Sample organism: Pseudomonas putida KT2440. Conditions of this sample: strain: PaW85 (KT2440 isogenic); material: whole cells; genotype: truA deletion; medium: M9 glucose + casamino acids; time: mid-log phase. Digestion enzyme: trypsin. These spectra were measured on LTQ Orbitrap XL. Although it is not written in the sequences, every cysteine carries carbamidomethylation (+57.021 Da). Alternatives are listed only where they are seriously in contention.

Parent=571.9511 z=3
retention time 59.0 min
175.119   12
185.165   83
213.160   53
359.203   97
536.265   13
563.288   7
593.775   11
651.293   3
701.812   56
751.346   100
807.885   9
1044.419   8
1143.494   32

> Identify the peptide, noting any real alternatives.
VLVTDDNPRTEDPSR [99%]

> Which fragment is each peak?
175.119 is y1, 359.203 is y3, 536.265 is y9 2+, 593.775 is y10 2+, 651.293 is y11 2+, 701.812 is y12 2+, 751.346 is y13 2+, 807.885 is y14 2+, 213.160 is b2, 185.165 is a2